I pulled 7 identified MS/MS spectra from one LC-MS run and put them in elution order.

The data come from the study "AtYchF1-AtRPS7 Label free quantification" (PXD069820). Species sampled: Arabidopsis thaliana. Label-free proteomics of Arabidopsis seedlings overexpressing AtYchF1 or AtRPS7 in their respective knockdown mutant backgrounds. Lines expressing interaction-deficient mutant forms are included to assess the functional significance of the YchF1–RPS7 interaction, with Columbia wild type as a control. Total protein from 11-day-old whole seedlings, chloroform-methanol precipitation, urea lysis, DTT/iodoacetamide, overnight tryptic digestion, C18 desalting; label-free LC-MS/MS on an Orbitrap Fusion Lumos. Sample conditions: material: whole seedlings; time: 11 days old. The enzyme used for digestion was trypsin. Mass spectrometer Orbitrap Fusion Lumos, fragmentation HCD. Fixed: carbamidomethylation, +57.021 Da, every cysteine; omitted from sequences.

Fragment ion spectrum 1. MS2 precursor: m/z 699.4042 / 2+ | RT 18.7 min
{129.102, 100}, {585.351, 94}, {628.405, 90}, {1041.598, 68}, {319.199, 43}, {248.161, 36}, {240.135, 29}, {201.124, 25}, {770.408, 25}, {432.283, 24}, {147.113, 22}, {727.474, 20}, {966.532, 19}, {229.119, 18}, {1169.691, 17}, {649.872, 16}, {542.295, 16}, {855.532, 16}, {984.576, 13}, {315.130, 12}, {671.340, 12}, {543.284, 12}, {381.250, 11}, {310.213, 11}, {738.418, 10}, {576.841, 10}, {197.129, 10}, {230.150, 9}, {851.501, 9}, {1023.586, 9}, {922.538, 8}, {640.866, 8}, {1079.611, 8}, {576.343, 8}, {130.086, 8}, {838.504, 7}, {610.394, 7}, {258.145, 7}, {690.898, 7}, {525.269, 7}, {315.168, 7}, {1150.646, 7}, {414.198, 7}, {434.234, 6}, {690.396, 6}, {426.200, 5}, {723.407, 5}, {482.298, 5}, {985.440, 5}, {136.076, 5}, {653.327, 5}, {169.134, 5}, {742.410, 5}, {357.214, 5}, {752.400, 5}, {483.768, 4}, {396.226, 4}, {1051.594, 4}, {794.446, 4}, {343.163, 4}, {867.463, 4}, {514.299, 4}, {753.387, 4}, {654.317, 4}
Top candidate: VEKGEQVPVIATK
Conf.: very high
Share of listed intensity explained: 92%; Bonds covered: 12 of 12; Observed mass: 1396.794 Da
Peak annotations: y1-18 129.102 | y1-17 130.086 | y1 147.113 | VP-28 internal 169.134 | VP internal 197.129 | a2 201.124 | b2 229.119 | y2-18 230.150 | EK-18 internal 240.135 | y2 248.161 | EK internal 258.145 | PVI internal 310.213 | GEQ internal 315.130 | EKG internal 315.168 | y3 319.199 | b3 357.214 | PVIA internal 381.250 | b4-18 396.226 | GEQV internal 414.198 | y4 432.283 | b8(2+) 434.234 | PVIAT internal 482.298 | b9(2+) 483.768 | b5-18 525.269 | b5 543.284 | y11-18(2+) 576.343 | y11-17(2+) 576.841 | y11(2+) 585.351 | y6-18 610.394 | y6 628.405 | y12-18(2+) 640.866 | y12(2+) 649.872 | b6-18 653.327 | b6-17 654.317 | b6 671.340 | p-18(2+) 690.396 | p-17(2+) 690.898 | y7 727.474 | a7 742.410 | b7-18 752.400 | b7-17 753.387 | b7 770.408 | y8-17 838.504 | y8 855.532 | b8 867.463 | b9 966.532 | y9 984.576 | y10-18 1023.586 | y10 1041.598 | b10 1079.611 | b11 1150.646 | y11 1169.691

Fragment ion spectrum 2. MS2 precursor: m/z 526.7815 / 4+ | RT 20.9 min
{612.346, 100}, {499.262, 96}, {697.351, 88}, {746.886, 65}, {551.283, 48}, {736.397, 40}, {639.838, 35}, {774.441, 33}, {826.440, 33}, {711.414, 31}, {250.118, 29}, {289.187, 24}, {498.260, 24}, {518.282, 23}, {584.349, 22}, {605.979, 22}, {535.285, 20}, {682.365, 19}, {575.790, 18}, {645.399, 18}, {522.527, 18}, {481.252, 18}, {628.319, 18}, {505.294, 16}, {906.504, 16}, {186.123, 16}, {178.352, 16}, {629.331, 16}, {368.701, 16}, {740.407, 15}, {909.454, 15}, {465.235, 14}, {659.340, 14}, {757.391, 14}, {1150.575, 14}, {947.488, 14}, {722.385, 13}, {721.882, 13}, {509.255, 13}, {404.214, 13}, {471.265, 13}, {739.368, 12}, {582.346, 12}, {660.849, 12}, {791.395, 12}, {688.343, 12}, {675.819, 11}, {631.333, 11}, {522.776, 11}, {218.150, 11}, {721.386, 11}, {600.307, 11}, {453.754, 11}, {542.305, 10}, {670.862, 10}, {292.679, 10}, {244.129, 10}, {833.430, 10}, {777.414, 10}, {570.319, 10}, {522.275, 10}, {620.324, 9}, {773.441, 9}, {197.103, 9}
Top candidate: GRPSTIVDKDEGLGKFDAAK
Conf.: very high
Share of listed intensity explained: 69%; Bonds covered: 13 of 19; Observed mass: 2103.097 Da
Peak annotations: GK internal 186.123 | b2-17 197.103 | y2 218.150 | DK internal 244.129 | y3 289.187 | y7(2+) 368.701 | y4 404.214 | y9(2+) 453.754 | y13(3+) 465.235 | a5 471.265 | b5-18 481.252 | y14(3+) 498.260 | b5 499.262 | y10(2+) 518.282 | p-18(4+) 522.275 | p-17(4+) 522.527 | p-17(4+) 13C 522.776 | b10(2+) 535.285 | y5 551.283 | y11(2+) 575.790 | a6 584.349 | b17(3+) 605.979 | b6 612.346 | b12(2+) 628.319 | y12(2+) 639.838 | y13-18(2+) 688.343 | y13(2+) 697.351 | b7 711.414 | y7 736.397 | y14(2+) 746.886 | b15(2+) 777.414 | b8 826.440 | y9 906.504 | y11 1150.575

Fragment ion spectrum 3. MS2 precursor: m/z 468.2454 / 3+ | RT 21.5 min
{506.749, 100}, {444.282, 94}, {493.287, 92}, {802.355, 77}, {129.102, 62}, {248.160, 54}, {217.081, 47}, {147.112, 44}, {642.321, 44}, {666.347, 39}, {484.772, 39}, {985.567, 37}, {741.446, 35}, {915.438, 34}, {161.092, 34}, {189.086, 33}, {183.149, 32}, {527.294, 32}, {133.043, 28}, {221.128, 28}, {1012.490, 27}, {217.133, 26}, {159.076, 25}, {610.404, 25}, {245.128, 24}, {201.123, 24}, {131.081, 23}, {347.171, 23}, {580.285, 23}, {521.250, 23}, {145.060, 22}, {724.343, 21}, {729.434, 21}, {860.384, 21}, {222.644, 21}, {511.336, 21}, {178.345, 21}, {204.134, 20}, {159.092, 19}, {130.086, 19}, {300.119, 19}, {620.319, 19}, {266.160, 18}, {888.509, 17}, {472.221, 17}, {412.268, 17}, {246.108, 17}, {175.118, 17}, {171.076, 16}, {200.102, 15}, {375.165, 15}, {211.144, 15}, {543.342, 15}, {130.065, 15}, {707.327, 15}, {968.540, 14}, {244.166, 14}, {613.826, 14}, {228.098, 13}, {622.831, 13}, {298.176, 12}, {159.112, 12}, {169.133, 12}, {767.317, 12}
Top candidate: ASEEEKWVPVTK
Conf.: very high
Share of listed intensity explained: 28%; Bonds covered: 7 of 11; Observed mass: 1401.714 Da
Peak annotations: y1-18 129.102 | y1-17 130.086 | a2 131.081 | y1 147.112 | b2 159.076 | immonium W 159.092 | y4(2+) 222.644 | y2 248.160 | PVT internal 298.176 | y4 444.282 | y5 543.342 | y10-18(2+) 613.826 | y10(2+) 622.831 | y11(2+) 666.347 | y6 729.434 | b7 860.384 | y8-18 968.540
Looks chimeric with: SGTFPLCDGSHVK [z=3] - b2 145.060 | b3 246.108 | y5 527.294 | y6 642.321 | y7 802.355 | y8 915.438 | y9 1012.490

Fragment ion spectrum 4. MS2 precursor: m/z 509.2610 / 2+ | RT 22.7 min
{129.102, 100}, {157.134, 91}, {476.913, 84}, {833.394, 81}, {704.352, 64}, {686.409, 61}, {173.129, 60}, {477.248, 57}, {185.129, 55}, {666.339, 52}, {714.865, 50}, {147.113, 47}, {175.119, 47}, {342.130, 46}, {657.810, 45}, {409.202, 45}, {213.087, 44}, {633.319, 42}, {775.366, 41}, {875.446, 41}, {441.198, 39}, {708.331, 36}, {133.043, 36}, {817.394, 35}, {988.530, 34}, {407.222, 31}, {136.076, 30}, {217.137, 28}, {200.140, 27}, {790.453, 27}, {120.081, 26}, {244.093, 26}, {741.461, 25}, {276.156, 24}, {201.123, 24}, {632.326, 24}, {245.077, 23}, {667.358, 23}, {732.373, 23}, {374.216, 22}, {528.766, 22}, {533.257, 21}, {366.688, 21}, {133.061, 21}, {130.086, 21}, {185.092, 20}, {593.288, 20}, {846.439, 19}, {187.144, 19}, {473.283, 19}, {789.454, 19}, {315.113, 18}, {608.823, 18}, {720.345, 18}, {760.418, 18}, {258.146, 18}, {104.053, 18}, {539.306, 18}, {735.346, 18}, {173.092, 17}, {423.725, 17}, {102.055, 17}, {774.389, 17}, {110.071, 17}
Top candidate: SLPDISEEK
Conf.: high
Share of listed intensity explained: 19%; Bonds covered: 4 of 8; Observed mass: 1016.507 Da
Peak annotations: immonium E 102.055 | y1-18 129.102 | y1-17 130.086 | y1 147.113 | a2 173.129 | b2 201.123 | y2-18 258.146 | y2 276.156 | y7(2+) 409.202 | y6 720.345 | y7 817.394
Looks chimeric with: VPDEVIDKVQEEK [z=3] - b4 441.198 | y4 533.257 | y5 632.326 | y6 760.418 | y7 875.446 | y8 988.530

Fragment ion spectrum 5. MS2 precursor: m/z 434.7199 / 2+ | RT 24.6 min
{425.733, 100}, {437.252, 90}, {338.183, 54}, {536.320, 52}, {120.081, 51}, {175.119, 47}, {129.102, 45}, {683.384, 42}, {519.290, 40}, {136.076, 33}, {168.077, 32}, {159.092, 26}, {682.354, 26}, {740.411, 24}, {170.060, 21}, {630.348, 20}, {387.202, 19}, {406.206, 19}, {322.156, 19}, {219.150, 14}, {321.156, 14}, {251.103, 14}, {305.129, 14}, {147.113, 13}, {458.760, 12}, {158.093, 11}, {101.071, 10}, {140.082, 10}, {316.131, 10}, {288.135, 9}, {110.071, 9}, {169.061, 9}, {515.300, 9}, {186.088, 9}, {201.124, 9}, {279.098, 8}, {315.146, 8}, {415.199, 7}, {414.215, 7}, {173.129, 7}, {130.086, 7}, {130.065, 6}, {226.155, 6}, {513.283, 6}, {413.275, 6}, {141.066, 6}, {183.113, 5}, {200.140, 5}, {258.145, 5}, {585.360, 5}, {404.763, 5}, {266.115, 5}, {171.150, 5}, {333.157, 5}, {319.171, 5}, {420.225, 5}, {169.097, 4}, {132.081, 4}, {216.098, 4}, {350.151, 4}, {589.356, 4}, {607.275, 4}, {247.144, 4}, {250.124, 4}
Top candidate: WYLSGSR
Conf.: very high
Share of listed intensity explained: 21%; Bonds covered: 5 of 6; Observed mass: 867.425 Da
Peak annotations: immonium Y 136.076 | y1-17 158.093 | immonium W 159.092 | y1 175.119 | LSG internal 258.145 | y3 319.171 | a2 322.156 | b2 350.151 | y4 406.206 | y5 519.290 | y6 682.354
Looks chimeric with: QGFVVYR [z=2] - b2 186.088 | b3 333.157 | y2 338.183 | y3 437.252 | y4 536.320 | y5 683.384 | y6 740.411

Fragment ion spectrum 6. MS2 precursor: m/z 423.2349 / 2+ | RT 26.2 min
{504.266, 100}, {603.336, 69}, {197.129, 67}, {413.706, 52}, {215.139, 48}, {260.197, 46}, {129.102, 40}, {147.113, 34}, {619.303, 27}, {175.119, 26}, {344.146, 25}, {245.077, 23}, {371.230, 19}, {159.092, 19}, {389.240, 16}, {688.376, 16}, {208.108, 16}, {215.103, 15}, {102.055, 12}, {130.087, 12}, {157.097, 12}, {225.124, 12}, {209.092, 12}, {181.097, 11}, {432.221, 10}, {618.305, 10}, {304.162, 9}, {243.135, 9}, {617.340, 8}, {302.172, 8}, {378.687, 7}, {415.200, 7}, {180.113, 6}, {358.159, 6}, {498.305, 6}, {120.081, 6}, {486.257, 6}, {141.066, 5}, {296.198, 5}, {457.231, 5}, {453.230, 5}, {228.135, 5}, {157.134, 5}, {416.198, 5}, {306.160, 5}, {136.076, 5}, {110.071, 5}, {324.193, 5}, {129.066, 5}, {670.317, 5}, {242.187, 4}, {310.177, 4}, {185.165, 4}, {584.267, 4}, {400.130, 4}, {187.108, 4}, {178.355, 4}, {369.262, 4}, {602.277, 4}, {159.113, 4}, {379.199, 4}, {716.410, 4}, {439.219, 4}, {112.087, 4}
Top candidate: ELVDELK
Conf.: very high
Share of listed intensity explained: 55%; Bonds covered: 5 of 6; Observed mass: 844.455 Da
Peak annotations: a1 102.055 | y1-18 129.102 | y1-17 130.087 | y1 147.113 | VD-28 internal 187.108 | VD internal 215.103 | a2 215.139 | b2-18 225.124 | y2-18 242.187 | b2 243.135 | DE internal 245.077 | y2 260.197 | y5(2+) 302.172 | b3-18 324.193 | VDE internal 344.146 | DEL internal 358.159 | y3-18 371.230 | y3 389.240 | b4-18 439.219 | b4 457.231 | y4-18 486.257 | y4 504.266 | y5 603.336

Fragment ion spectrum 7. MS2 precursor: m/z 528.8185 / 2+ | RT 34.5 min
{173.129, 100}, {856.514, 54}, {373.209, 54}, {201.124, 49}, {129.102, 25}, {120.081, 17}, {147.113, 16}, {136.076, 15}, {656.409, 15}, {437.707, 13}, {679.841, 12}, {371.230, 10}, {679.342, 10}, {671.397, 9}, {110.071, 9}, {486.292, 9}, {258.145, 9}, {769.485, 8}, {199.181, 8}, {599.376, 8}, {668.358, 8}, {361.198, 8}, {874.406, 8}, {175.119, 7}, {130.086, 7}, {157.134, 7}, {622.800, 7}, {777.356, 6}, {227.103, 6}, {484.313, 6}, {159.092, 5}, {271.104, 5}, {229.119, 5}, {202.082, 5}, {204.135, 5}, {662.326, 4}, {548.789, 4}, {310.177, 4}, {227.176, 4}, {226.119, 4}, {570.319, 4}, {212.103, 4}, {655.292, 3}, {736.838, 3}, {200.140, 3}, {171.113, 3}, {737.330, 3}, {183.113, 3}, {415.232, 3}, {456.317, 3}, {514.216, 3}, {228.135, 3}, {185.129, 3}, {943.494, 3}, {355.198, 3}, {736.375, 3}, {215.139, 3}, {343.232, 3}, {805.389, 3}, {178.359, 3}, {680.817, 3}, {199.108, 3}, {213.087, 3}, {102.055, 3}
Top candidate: TVSGILLPEK
Conf.: very high
Share of listed intensity explained: 60%; Bonds covered: 6 of 9; Observed mass: 1055.622 Da
Peak annotations: immonium E 102.055 | y1-18 129.102 | y1-17 130.086 | y1 147.113 | GI internal 171.113 | a2 173.129 | b2-18 183.113 | PE-28 internal 199.108 | IL-28 internal 199.181 | b2 201.124 | PE internal 227.103 | IL internal 227.176 | y2-18 258.145 | y3-18 355.198 | SGIL internal 371.230 | y3 373.209 | y4 486.292 | y5 599.376 | y7 769.485 | y8 856.514